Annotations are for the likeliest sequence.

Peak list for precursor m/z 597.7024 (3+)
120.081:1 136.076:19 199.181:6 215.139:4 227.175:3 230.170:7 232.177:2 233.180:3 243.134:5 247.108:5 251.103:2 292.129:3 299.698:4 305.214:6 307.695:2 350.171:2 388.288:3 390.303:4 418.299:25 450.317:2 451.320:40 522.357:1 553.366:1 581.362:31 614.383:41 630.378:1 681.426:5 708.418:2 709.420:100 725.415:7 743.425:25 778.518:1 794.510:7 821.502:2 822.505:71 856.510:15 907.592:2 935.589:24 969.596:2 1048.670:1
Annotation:
imm Y 136.08
internal-LL-CO 199.18
internal-IE-CO 215.14
internal-LL 227.18
internal-IE 243.13
internal-YQ 292.13
whole tag 305.21
y2(2+) 307.70
a1 390.30
b1 418.30
y1 451.32
a2 553.37
b2 581.36
y2 614.38
a3 681.43
b3 709.42
y3-H2O 725.42
y3 743.43
a4 794.51
b4 822.51
y4 856.51
a5 907.59
b5 935.59
y5 969.60
b6 1048.67
Proposed peptide: (tmtpro)-LYQLLIEYK(tmtpro) (secure, 99%)
Intensity explained: 92% | Cleavages seen: 8 of 8 | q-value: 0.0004 | From protein: Regulator of microtubule dynamics protein 1 (RMDN1, A0A9F2WFU0)

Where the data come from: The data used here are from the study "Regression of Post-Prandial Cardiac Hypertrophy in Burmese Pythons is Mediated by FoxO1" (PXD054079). Species of origin: Python bivittatus. Sample details: material: heart ventricle tissue; mixed: pooled feeding timepoints (TMT multiplex). The proteins had been digested by trypsin. Measurements were performed with Q Exactive HF-X as the instrument. Fragment peaks have been charge-reduced to 1+ wherever their charge could be determined.